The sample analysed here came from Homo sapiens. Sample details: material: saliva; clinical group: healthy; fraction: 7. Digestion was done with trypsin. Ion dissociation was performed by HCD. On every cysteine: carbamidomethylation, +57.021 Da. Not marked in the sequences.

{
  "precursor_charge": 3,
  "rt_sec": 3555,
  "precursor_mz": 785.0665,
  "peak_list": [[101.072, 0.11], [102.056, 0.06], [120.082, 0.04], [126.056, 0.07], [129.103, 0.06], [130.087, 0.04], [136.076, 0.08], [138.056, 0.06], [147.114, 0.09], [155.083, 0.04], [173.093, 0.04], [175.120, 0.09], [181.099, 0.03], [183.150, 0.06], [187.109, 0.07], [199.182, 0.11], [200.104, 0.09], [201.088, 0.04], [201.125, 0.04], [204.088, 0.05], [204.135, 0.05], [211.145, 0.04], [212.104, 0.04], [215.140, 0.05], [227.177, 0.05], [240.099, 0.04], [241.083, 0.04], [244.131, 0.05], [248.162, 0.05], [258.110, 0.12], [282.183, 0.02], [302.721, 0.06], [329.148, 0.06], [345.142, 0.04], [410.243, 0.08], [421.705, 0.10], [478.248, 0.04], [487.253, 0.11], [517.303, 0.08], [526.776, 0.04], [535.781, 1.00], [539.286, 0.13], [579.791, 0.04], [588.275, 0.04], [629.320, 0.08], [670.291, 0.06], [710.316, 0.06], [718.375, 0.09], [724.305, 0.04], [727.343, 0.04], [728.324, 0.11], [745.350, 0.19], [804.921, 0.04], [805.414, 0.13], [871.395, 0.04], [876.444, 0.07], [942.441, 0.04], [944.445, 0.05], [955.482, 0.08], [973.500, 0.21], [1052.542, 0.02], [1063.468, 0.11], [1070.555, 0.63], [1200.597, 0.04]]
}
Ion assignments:
147.11 → y1
248.16 → y2
517.30 → y5
718.38 → y8
805.41 → y9
876.44 → y10
973.50 → y11
1070.56 → y12
535.78 → y12 2+
804.92 → y17 2+
745.35 → b7
421.71 → b8 2+
955.48 → b9
478.25 → b9 2+
129.10 → y1-H2O
130.09 → y1-NH3
1052.54 → y12-H2O
526.78 → y12-H2O 2+
727.34 → b7-H2O
728.32 → b7-NH3
155.08 → int(AT-H2O)
173.09 → int(AT)
183.15 → int(PL-CO)
200.10 → int(AQ)
211.15 → int(PL)
240.10 → int(QE-H2O)
244.13 → int(ATA)
258.11 → int(QE)
282.18 → int(PLA)
329.15 → int(AQE)
410.24 → int(PLAQ)
539.29 → int(PLAQE)
101.07 → Q immonium
102.06 → E immonium
What it could be:
* RATASEQ[+0.9840]PLAQEPPASGGSPATTK: 0.99
Monoisotopic mass: 2352.1557 Da